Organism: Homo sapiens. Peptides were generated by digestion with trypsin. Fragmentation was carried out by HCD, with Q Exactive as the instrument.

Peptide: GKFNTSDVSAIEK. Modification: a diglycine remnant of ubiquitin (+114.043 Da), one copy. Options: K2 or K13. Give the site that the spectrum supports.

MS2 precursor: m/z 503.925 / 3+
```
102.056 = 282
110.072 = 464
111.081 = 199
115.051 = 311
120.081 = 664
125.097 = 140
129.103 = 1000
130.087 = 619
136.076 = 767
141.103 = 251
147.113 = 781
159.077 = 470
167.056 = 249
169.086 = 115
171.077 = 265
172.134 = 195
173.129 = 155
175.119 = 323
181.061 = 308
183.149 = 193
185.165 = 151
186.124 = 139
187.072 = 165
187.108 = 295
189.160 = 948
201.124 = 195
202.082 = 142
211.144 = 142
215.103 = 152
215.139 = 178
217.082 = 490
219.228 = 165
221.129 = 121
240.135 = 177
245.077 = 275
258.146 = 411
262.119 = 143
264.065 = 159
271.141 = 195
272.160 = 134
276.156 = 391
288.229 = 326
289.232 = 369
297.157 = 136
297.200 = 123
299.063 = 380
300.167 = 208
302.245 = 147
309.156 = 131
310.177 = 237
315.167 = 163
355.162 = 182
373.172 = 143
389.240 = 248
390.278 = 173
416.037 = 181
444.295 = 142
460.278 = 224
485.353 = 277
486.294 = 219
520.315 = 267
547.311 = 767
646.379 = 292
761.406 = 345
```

The site is K2: GK(gg)FNTSDVSAIEK. Looking at y1 at 147.113, y2 at 276.156 and y5 at 547.311, the match is with K2, not with K13.

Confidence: high, 99%
Peak identities:
Imm-E	102.06
Imm-F	120.08
y1-18	129.10
y1-17	130.09
y1	147.11
y2-18	258.15
internal SAI	272.16
y2	276.16
b2	300.17
internal DVSA	373.17
y3	389.24
y4	460.28
y5	547.31
y6	646.38
y7	761.41